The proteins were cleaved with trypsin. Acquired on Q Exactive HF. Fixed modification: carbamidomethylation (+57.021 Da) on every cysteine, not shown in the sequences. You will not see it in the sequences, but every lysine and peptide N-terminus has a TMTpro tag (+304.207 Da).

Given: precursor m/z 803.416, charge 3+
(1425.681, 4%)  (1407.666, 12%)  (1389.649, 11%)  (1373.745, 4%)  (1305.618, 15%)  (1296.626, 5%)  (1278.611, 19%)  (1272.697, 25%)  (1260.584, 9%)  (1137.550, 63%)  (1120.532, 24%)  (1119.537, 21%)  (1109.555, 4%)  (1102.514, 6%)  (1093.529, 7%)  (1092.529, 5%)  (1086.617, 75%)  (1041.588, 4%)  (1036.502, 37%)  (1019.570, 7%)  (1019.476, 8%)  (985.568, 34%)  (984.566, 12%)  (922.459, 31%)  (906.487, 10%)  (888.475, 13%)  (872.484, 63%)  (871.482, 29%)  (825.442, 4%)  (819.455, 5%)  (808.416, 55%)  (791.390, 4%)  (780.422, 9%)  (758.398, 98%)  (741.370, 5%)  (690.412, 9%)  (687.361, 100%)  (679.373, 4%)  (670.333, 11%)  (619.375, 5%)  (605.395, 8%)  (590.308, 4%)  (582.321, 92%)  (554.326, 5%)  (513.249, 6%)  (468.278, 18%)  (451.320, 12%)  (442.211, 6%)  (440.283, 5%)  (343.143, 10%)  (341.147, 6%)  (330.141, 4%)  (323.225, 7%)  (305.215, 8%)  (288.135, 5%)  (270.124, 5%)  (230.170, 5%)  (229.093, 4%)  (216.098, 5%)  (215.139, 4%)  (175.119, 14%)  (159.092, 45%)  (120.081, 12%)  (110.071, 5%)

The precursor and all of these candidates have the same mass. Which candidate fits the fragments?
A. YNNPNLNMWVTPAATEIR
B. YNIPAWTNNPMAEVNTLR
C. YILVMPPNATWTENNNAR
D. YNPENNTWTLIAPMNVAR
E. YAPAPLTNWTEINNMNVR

Answer: D (YNPENNTWTLIAPMNVAR). How many b and y ions match? 4 for A, 3 for B, 2 for C, 13 for D and 2 for E.

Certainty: secure
Ions assigned: 159.092 is imm(W), 175.119 is y1, 215.139 is int. TL, 216.098 is int. NT, 229.093 is int. NN, 270.124 is int. TW-H2O, 288.135 is int. TW, 305.215 is whole tag, 330.141 is int. NNT, 341.147 is int. NPE, 343.143 is int. PMN, 440.283 is a1, 442.211 is int. PMNV, 468.278 is b1, 513.249 is int. PMNVA, 554.326 is a2, 582.321 is b2, 590.308 is y5, 670.333 is y6-NH3, 679.373 is b3, 687.361 is y6, 741.370 is y7-NH3, 758.398 is y7, 780.422 is a4, 791.390 is b4-NH3, 808.416 is b4, 871.482 is y8, 922.459 is b5, 984.566 is y9, 1019.476 is b6-NH3, 1036.502 is b6, 1109.555 is a7, 1119.537 is b7-H2O, 1120.532 is b7-NH3, 1137.550 is b7, 1305.618 is b8-H2O